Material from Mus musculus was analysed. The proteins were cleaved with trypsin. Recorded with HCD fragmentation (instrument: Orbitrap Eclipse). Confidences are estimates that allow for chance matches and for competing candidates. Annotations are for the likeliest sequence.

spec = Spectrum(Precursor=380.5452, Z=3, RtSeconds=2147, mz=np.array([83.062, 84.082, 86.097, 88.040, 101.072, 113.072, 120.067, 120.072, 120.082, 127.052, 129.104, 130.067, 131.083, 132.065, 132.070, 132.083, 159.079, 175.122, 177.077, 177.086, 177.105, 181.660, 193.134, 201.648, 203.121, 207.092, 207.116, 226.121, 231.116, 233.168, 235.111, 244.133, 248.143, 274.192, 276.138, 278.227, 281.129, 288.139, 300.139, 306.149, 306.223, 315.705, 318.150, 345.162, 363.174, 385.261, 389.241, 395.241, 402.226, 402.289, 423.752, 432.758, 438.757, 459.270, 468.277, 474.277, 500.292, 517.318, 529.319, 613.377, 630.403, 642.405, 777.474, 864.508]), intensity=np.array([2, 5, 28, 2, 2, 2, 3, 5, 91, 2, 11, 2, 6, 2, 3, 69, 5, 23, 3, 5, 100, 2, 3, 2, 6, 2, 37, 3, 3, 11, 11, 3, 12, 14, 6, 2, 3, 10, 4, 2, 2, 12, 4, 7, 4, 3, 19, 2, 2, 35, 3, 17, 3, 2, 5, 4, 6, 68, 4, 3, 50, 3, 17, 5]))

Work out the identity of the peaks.
84.082 [imm(K-NH3)], 86.097 [imm(L/I)], 88.040 [imm(D)], 101.072 [imm(Q)], 120.082 [imm(F)], 175.122 [y1], 193.134 [y3-NH3^2], 201.648 [y3^2], 207.116 [a2], 235.111 [b2], 248.143 [int(QF-CO)], 276.138 [int(QF)], 315.705 [y5^2], 345.162 [b3-H2O], 363.174 [b3], 385.261 [y3-NH3], 389.241 [y6^2], 402.289 [y3], 500.292 [y4-NH3], 517.318 [y4], 613.377 [y5-NH3], 630.403 [y5], 777.474 [y6]

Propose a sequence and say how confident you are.
FSQFIDVKR
Probability: 95%

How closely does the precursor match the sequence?
By calculation the m/z is 380.5451, which means an error of +0.2 ppm.

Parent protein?
Ceramide synthase 5 (Cers5, Q9D6K9), residues 203 to 211.

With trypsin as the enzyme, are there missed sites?
1 missed: after K8.

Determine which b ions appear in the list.
b2 and b3.